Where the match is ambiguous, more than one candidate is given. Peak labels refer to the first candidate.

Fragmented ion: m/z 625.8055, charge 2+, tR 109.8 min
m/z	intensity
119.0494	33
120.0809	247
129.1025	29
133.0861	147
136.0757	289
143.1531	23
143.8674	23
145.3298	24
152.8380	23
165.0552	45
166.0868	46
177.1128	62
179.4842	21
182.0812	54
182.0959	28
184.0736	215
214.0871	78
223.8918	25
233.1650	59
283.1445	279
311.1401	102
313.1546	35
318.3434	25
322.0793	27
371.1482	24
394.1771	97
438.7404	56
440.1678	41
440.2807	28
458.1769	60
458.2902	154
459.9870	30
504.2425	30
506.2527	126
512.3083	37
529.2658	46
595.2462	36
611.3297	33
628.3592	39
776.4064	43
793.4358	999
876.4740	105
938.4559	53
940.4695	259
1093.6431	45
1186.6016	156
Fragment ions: y1 166.0868 | y2 313.1546 | y6 793.4358 | y7 940.4695 | b2 311.1401 | b3 458.1769 | b7 938.4559 | y6-NH3 776.4064 | y7-CH4SO 876.4740 | b3-CH4SO 394.1771 | b3-H2O 440.1678 | a2 283.1445 | int PNRLF 628.3592 | imm F 120.0809 | imm Y 136.0757
Best candidate: YFM[+15.9949]PNRLFF (98%)
Chemical formula: C62H83N13O13S
Calculated mass: 1249.5954 Da
Bonds covered: 4 of 8
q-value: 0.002
Taxon: Homo sapiens
Neutral mass: 1249.596 Da
Order not fixed by the main ion series: Y1-F2, P4-L7

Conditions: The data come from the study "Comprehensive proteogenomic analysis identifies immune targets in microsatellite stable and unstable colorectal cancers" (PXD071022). In terms of species, the sample is from Homo sapiens. Recorded for this sample: material: primary tumor tissue (colon); clinical group: colorectal adenocarcinoma; extract: HLA class I peptides (W6/32 immunoprecipitation). No protease digestion was performed before the peptides were measured. What were the spectra measured on? Orbitrap Ascend.